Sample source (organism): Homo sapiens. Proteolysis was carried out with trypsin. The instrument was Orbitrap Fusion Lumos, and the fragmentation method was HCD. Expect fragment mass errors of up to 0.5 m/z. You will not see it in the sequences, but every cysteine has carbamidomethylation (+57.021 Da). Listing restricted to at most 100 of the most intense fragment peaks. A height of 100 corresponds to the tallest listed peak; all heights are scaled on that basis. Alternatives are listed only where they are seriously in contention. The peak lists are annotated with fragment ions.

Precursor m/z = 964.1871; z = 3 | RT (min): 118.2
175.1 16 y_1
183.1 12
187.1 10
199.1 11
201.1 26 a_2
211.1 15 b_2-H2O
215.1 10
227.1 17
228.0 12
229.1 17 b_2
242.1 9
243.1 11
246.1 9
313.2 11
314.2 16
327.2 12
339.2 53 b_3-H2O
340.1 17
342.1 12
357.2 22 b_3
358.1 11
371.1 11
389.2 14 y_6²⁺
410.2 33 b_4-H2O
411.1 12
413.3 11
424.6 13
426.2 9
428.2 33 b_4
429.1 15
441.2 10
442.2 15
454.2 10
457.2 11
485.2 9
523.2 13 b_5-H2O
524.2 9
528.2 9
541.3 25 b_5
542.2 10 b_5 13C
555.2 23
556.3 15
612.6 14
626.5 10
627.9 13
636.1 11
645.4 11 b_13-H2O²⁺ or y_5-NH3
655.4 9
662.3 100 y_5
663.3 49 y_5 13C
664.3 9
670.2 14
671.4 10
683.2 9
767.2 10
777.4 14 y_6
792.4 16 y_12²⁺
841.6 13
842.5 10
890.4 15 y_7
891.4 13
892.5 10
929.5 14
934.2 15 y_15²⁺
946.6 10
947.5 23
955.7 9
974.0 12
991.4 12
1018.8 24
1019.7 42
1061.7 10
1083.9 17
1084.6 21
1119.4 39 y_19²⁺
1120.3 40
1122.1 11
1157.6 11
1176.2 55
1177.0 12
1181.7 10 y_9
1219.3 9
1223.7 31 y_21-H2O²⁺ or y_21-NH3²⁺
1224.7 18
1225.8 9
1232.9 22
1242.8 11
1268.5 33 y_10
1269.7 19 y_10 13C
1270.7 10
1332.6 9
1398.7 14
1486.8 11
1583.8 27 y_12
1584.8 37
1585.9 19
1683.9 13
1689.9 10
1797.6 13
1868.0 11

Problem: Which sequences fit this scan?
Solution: EVQALIAEGIALVWESYKLDPYVQR
Assignment confidence: very high